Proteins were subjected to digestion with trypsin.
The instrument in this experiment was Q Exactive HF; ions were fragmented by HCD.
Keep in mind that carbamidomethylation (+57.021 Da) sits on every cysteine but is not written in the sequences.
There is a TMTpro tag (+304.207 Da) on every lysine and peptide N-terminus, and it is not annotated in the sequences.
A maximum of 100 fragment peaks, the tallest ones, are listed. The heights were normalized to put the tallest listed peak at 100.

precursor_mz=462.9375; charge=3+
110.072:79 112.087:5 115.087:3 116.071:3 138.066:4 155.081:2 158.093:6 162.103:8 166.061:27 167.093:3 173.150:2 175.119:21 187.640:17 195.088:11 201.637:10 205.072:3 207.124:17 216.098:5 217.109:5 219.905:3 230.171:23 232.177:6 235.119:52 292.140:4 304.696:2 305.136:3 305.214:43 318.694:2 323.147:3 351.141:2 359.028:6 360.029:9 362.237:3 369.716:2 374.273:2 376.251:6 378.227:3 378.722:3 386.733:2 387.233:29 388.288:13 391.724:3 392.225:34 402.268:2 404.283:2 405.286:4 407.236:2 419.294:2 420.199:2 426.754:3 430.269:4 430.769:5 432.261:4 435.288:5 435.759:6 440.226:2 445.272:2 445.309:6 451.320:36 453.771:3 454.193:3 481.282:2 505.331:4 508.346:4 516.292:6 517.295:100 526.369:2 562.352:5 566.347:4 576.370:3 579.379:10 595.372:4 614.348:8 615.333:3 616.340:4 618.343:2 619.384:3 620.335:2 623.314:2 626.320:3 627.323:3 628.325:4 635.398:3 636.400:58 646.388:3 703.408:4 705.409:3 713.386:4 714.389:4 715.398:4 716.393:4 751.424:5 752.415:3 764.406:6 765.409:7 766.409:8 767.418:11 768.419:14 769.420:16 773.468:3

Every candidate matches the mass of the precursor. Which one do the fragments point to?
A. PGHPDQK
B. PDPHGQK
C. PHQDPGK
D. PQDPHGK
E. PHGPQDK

Option B.

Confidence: almost certain, 99%
Explained peaks:
451.320	y(1) +K
579.379	y(2) +Q
636.400	y(3) +G
387.233	y(4)^2+ +H
435.759	y(5)^2+ +P
402.268	b(1) +P
517.295	b(2) +D
614.348	b(3) +P
562.352	y(2)-17
378.722	y(4)-17^2+
374.273	a(1)
292.140	internal-PHG
323.147	internal-HGQ
420.199	internal-PHGQ
110.072	H immonium
305.214	tag ion